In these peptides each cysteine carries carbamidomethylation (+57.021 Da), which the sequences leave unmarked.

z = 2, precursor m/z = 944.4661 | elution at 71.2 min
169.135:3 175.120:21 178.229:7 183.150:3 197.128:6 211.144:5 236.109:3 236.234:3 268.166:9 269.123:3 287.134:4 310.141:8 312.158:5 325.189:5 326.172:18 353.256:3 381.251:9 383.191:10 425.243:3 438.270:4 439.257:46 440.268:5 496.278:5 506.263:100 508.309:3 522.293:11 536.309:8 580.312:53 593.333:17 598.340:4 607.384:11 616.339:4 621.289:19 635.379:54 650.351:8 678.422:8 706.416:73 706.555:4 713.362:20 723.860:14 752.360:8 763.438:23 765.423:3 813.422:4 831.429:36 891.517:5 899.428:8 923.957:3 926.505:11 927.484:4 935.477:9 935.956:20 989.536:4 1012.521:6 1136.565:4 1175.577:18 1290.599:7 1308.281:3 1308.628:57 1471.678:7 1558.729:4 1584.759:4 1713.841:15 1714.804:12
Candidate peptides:
#1 ALQERDYIFGDYIER, 99%
Intensity explained: 32%
Cleavages seen: 10 of 14
Neutral mass: 1886.918 Da
Marked peaks: y1+ (175.12), y2-NH3+ (287.13), y4+ (580.31), b5+ (598.34), b6+ (713.36), y11++ (723.86), y6+ (752.36), y7+ (899.43), p-H2O++ (935.48), p-NH3++ (935.96), y8+ (1012.52), b9+ (1136.57), y9+ (1175.58), y10+ (1290.60), b11+ (1308.63), b12+ (1471.68), y12-NH3+ (1558.73), b13+ (1584.76), b14+ (1713.84)

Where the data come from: Protease used: trypsin. Fragmentation by HCD; spectra measured on Orbitrap Fusion Lumos.